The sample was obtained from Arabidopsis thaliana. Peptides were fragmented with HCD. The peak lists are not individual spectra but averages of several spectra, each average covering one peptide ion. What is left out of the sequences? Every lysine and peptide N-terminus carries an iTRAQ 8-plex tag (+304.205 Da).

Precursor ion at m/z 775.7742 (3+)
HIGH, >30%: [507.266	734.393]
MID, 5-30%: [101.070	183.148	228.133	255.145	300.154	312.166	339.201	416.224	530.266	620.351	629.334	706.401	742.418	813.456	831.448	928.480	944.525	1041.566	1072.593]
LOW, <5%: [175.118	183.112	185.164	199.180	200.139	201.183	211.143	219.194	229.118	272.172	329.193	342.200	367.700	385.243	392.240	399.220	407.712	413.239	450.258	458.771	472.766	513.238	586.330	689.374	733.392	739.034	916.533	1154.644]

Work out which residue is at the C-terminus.
Arginine, R.

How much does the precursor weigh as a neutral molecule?
Subtract 1.00728 from the m/z and multiply the result by 3: 2324.301 Da.

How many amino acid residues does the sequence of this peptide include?
Peptide length = 19 residues.

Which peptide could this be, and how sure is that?
SDLNPIQVIIDAIVNSGPR
Confidence in the match: very high, 99%
Other possibilities: nothing close

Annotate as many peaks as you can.
101.070 → imm Q
175.118 → y1
183.148 → int. PI-CO
200.139 → int. LN-CO
211.143 → int. PI
228.133 → int. LN
229.118 → int. DL
255.145 → y2-NH3
272.172 → y2
300.154 → int. IDA
312.166 → y3-NH3
329.193 → y3
339.201 → int. PIQ
342.200 → int. IID
392.240 → b1
399.220 → int. DAIV
413.239 → int. IIDA
416.224 → y4
507.266 → b2
513.238 → y5-NH3
530.266 → y5
620.351 → b3
629.334 → y6
706.401 → a4
734.393 → b4
742.418 → y7
813.456 → y8
831.448 → b5
916.533 → a6
928.480 → y9
944.525 → b6
1041.566 → y10
1072.593 → b7
1154.644 → y11

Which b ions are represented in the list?
b1, b2, b3, b4, b5, b6 and b7.